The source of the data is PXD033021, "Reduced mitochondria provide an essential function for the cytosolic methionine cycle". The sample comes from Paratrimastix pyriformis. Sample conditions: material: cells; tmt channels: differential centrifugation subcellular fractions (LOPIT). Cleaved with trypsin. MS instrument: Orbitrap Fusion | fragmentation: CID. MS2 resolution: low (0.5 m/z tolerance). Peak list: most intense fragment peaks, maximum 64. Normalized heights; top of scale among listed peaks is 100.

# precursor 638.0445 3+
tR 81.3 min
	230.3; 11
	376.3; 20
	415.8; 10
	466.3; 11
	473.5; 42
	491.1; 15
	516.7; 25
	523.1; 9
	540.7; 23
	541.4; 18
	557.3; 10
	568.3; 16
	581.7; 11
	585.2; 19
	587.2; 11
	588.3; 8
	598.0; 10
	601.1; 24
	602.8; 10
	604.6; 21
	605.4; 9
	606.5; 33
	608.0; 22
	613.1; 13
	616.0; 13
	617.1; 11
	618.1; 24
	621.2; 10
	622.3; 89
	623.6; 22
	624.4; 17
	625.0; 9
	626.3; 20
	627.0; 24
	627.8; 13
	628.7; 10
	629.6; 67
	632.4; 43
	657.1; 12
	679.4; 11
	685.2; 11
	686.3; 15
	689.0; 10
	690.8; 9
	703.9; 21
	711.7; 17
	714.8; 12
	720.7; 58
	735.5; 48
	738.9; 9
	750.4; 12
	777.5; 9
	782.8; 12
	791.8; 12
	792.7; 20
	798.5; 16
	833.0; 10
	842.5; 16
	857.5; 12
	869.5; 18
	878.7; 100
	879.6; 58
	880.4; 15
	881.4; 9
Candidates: {"(tmt)-TC(cam)LFETTK(tmt)PK(tmt)": 0.99}
Modifications: a TMT 6/10/11-plex tag on the N-terminus, carbamidomethylation on C2, a TMT 6/10/11-plex tag on K8 and a TMT 6/10/11-plex tag on K10; Monoisotopic mass: 1911.1108 Da; Intensity explained: 15%; Cleavages seen: 4 of 9; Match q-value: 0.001
Ion assignments: 376.3 (y(1)), 473.5 (y(2)), 581.7 (y(6)^2), 791.8 (y(9)^2), 720.7 (b(8)^2), 711.7 (y(8)^2 or b(8)-18^2), 632.4 (p-18^3)